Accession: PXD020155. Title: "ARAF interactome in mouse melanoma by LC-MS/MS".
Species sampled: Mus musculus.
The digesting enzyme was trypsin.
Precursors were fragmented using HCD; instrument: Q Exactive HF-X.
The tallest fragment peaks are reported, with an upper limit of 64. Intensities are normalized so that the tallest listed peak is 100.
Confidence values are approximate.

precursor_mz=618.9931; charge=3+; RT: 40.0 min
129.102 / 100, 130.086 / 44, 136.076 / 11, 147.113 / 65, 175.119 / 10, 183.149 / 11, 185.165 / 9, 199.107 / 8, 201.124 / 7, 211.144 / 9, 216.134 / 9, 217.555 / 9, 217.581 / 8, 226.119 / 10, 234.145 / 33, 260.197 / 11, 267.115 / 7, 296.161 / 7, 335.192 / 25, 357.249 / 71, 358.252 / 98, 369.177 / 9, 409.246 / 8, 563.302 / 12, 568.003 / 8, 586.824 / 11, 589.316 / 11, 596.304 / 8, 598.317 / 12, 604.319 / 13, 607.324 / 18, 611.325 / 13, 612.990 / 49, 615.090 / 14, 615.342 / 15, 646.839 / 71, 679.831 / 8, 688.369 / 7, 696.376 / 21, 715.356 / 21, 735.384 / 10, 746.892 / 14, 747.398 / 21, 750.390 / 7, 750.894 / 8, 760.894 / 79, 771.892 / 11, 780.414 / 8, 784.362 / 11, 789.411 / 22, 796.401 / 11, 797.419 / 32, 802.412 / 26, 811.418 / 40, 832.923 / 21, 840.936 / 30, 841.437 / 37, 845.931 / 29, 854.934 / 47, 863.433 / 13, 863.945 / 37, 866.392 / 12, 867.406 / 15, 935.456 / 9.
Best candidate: (-17.03)-QAILAAQRRGEDVETSK (99%)
Modifications: cyclisation to pyroglutamate on the N-terminus; Monoisotopic mass: 1853.9595 Da; Share of listed intensity explained: 49%; Cleavages seen: 7 of 16; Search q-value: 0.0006; Protein match: Endothelial differentiation-related factor 1 (Edf1, Q9JMG1); Protein positions: 26-42; Protein's organism: Mus musculus; Residues whose order the peaks leave open: Q1-I3, A5-D12
Peak labels:
129.102	y1-H2O
760.894	b14^2
646.839	b12^2
147.113	y1
612.990	prec-H2O^3
854.934	b16^2
130.086	y1-NH3
811.418	b15^2
234.145	y2
845.931	b16-H2O^2
802.412	b15-H2O^2
335.192	y3
715.356	y13-NH3^2
696.376	b13^2
563.302	y5
771.892	y14-NH3^2
216.134	y2-H2O
780.414	y14^2
409.246	b4
679.831	y12-NH3^2
296.161	b3